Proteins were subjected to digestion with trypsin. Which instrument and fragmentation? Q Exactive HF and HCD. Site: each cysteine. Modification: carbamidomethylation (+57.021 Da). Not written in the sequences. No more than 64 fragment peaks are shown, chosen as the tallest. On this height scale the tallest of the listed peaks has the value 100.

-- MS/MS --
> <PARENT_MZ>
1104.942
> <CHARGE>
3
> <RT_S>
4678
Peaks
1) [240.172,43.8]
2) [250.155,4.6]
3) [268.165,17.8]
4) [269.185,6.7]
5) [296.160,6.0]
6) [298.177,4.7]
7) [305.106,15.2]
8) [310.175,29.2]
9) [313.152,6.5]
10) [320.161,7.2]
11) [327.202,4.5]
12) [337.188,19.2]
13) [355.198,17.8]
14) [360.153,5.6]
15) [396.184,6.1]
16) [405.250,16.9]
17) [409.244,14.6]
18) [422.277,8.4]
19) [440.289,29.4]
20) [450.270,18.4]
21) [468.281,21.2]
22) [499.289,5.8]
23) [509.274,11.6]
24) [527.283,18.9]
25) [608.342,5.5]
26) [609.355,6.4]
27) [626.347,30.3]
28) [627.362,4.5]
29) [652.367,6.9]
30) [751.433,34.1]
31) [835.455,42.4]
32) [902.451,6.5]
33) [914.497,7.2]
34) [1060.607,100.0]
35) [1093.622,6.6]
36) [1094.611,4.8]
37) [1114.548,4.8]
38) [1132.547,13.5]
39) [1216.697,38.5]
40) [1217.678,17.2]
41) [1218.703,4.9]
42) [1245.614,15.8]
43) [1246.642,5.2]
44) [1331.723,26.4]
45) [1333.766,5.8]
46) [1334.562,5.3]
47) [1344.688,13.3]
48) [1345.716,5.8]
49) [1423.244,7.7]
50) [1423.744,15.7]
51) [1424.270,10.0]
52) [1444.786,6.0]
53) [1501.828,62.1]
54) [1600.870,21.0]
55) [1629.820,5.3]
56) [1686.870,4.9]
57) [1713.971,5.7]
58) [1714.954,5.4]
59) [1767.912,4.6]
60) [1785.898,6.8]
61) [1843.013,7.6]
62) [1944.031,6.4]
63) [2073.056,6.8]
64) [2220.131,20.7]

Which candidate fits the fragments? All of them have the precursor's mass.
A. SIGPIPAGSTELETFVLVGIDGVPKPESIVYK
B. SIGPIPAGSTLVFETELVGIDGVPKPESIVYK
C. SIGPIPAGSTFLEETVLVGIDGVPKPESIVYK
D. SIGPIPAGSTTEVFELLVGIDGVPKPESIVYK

B = SIGPIPAGSTLVFETELVGIDGVPKPESIVYK. Tally of matched b and y ions: 14 for A, 17 for B, 14 for C and 14 for D.

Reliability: 0.98
Identified fragments: int IGP at 268.165 | y2 at 310.175 | int PAGS at 313.152 | a4 at 327.202 | b4-H2O at 337.188 | b4 at 355.198 | y3 at 409.244 | int VPKP at 422.277 | a5 at 440.289 | b5-H2O at 450.270 | b5 at 468.281 | int PAGSTL at 527.283 | y5 at 609.355 | int PKPESI at 652.367 | y7 at 835.455 | y9 at 1060.607 | b12 at 1093.622 | y11 at 1216.697 | y12 at 1331.723 | y27^2 at 1423.244 | y27^2 isotope at 1423.744 | y13 at 1444.786 | y14 at 1501.828 | y15 at 1600.870 | y16 at 1713.971 | y17 at 1843.013 | y18 at 1944.031